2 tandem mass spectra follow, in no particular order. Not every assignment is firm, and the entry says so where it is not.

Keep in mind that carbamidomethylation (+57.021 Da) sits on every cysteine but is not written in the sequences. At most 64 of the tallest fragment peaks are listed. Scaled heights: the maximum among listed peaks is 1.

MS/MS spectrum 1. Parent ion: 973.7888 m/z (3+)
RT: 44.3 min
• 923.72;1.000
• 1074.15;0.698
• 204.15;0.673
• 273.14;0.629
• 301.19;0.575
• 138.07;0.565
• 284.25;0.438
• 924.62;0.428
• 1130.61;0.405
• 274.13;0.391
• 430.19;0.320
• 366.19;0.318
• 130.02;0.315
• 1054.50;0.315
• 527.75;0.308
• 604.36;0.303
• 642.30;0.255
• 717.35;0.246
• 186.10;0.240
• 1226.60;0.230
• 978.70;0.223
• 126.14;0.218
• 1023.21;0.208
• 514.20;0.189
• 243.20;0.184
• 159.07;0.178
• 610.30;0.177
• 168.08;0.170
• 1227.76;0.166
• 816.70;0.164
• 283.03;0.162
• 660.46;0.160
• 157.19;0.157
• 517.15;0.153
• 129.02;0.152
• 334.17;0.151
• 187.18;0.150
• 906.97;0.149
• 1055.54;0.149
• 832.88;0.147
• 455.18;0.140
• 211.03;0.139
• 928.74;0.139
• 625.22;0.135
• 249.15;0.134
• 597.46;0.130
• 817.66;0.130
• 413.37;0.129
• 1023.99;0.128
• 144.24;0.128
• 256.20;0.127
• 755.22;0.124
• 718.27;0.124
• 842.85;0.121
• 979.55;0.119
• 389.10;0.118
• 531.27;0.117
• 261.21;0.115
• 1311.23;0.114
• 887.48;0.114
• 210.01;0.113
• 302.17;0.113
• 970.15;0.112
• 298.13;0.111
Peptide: NWETEITAQPDGGKTEN[Deamidated]CAVLSGAANGK
Confidence: 0.75
Alternative assignments: NWETEITAQPDGGKTENCAVLSGAANGK as its M+1 isotope 0.05; NWETEITAQ[Deamidated]PDGGKTENCAVLSGAANGK 0.05
Protein: Tetranectin (CLEC3B, P05452); Taxon: Homo sapiens
Fragment matches for the leading candidate: y1-H2O (129.02) | W immonium (159.07) | y2-H2O (186.10) | y2 (204.15) | a2 (273.14) | b2 (301.19) | y4 (389.10) | b3 (430.19) | b4-NH3 (514.20) | y6 (517.15) | b4 (531.27) | y7 (604.36) | b5-H2O (642.30) | y8 (717.35) | y8 isotope (718.27) | y10 (887.48) | y19++ (923.72) | y22++ (1074.15) | y23++ (1130.61)

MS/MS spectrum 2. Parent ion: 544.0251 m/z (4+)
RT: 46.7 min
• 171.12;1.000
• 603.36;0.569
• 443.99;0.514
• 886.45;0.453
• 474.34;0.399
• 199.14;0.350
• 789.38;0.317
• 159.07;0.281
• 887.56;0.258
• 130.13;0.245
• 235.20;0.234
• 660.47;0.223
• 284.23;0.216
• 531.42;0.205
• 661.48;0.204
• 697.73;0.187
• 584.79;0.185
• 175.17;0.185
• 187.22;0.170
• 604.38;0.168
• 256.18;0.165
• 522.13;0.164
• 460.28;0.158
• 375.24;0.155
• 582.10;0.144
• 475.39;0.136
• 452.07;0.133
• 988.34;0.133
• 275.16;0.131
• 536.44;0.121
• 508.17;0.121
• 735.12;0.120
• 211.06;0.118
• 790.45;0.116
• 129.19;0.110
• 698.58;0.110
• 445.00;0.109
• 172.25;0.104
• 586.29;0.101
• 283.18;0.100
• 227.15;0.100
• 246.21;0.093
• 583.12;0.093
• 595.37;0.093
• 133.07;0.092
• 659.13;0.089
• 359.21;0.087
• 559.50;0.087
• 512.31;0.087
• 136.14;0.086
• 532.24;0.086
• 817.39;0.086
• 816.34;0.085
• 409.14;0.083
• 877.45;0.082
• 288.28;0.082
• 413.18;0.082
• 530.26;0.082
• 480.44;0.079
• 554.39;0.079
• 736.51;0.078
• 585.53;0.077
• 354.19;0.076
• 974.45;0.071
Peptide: VVGGCVAHPHSWPWQ[Deamidated]VSLR
Confidence: 0.98
Alternative assignments: none found
Formula: C99H145N29O25S; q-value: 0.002; Protein: Plasminogen (PLG, P00747); Taxon: Homo sapiens
Fragment matches: W immonium (159.07) | a2 (171.12) | y1 (175.17) | b2 (199.14) | b3 (256.18) | y2 (288.28) | y3 (375.24) | y7++ (443.99) | y4 (474.34) | y4 isotope (475.39) | b6-H2O (554.39) | y5-H2O (585.53) | y5-NH3 (586.29) | y5 (603.36) | y5 isotope (604.38) | y6 (789.38) | y6 isotope (790.45) | b9 (877.45) | y7 (886.45) | y7 isotope (887.56)

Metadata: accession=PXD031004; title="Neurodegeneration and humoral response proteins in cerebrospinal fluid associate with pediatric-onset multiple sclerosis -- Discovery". The sample material stems from Homo sapiens. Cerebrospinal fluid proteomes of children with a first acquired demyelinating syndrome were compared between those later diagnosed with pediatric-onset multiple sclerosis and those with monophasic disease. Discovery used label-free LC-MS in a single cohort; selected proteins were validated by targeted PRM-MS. The peptides result from digestion with trypsin. Spectra were acquired on Orbitrap Fusion. Fragment masses are of low resolution, good to about 0.5 m/z.